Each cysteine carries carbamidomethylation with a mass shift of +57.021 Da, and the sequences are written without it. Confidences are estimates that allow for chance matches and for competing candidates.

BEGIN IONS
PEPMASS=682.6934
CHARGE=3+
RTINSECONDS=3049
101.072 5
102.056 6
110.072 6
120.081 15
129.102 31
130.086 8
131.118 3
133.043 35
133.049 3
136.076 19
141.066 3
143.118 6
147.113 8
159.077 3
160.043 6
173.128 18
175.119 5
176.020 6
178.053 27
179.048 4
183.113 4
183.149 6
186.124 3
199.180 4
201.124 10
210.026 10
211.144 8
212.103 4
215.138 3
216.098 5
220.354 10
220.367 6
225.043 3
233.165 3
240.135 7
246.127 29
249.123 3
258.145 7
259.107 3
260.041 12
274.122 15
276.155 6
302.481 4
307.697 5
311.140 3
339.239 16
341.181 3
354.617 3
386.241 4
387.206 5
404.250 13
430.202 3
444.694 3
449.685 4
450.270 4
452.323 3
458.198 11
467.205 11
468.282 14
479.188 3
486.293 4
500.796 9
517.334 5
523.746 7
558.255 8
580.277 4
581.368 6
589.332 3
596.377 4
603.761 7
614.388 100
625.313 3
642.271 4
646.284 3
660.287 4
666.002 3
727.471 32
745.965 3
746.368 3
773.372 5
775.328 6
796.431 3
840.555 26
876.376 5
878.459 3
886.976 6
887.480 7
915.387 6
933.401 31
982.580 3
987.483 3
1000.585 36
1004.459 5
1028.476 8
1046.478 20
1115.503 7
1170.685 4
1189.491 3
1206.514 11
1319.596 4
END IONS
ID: CIKDEETGLCLLPLKEK (prob. 0.99)
Formula: C88H152N22O29S2 | Theoretical neutral mass: 2045.0537 Da | Error: +2.3 ppm | Bonds covered: 13 of 16 | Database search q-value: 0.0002 | From protein: Desmoplakin (DSP, P15924) | Residues: 2433-2449 | Species: Homo sapiens | Neutral mass: 2045.058 Da | Order not shown by the fragments: C1-I2, K3-E5
Labelled peaks:
147.113  y1
276.155  y2
404.250  y3
517.334  y4
614.388  y5
307.697  y5^2+
727.471  y6
840.555  y7
1000.585  y8
500.796  y8^2+
1170.685  y10
886.976  y15^2+
274.122  b2
646.284  b5
775.328  b6
876.376  b7
933.401  b8
467.205  b8^2+
1046.478  b9
523.746  b9^2+
1206.514  b10
603.761  b10^2+
1319.596  b11
129.102  y1-18
130.086  y1-17
258.145  y2-18
386.241  y3-18
596.377  y5-18
982.580  y8-18
878.459  y15-17^2+
915.387  b8-18
458.198  b8-18^2+
1028.476  b9-18
1189.491  b10-17
133.043  a1
246.127  a2
141.066  TG-18 internal
159.077  TG internal
183.149  LP-28 internal
211.144  LP internal
339.239  PLK internal
387.206  LCL internal
452.323  LPLK internal
468.282  PLKE internal
102.056  Imm-E
887.480  y15^2+ M+1

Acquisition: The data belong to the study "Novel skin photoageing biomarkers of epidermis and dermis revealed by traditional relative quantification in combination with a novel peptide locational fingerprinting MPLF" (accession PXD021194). The sample was taken from Homo sapiens. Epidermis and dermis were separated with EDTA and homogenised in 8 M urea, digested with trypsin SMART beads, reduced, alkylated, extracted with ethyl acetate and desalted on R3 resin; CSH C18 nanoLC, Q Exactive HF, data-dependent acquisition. Experimental condition: material: skin epidermis. Protein digestion was performed with trypsin. The technique used to fragment the peptides was HCD.